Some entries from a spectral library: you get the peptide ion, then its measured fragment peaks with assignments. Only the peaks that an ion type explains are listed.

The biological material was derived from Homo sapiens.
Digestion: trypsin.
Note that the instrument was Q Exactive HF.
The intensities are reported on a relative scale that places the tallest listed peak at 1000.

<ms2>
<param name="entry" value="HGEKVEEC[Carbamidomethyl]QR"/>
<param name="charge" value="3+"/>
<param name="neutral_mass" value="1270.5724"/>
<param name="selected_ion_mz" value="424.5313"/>
<mz>110.072 175.120 195.088 267.145 276.152 306.117 324.133 452.227 463.208 592.251 721.297</mz>
<I>1000 157 129 124 73 113 158 101 288 400 513</I>
<annotation>"imm(H)" "y(1)" "b(2)" "b(5)-H2O²⁺" "b(5)²⁺" "b(3)-H2O" "b(3)" "b(4)" "y(3)" "y(4)" "y(5)"</annotation>
</ms2>
Est. probability: 0.99

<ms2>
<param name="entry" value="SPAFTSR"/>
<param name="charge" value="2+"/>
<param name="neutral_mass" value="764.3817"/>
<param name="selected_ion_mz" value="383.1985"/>
<mz>120.081 141.102 157.097 169.097 175.119 185.092 256.130 339.681 363.197 374.191 510.267 581.304</mz>
<I>369 143 543 151 84 348 93 131 309 77 741 1000</I>
<annotation>"imm(F)" "PA-CO internal" "a(2)" "PA internal" "y(1)" "b(2)" "b(3)" "y(6)²⁺" "y(3)" "parent-H2O²⁺" "y(4)" "y(5)"</annotation>
</ms2>
Est. probability: 0.99

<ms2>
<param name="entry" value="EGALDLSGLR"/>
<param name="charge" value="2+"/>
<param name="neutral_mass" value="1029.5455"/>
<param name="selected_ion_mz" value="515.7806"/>
<mz>158.093 175.119 187.072 229.119 258.108 345.224 432.257 545.341 660.367 773.451</mz>
<I>69 119 338 66 91 145 725 801 1000 376</I>
<annotation>"y(1)-NH3" "y(1)" "b(2)" "LD internal" "b(3)" "y(3)" "y(4)" "y(5)" "y(6)" "y(7)"</annotation>
</ms2>
Est. probability: 0.99

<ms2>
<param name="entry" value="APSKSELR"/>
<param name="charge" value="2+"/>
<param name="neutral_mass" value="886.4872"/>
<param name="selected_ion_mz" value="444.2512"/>
<mz>141.102 157.097 169.096 175.119 185.092 216.134 256.126 288.202 399.726 408.733 435.239 504.275 632.370 713.392 719.404</mz>
<I>606 81 136 786 130 120 74 522 91 889 140 538 439 89 1000</I>
<annotation>"a(2)" "PS-CO internal" "b(2)" "y(1)" "PS internal" "SK internal" "b(3)" "y(2)" "y(7)-H2O²⁺" "y(7)²⁺" "parent-H2O²⁺" "y(4)" "y(5)" "b(7)" "y(6)"</annotation>
</ms2>
Est. probability: 0.99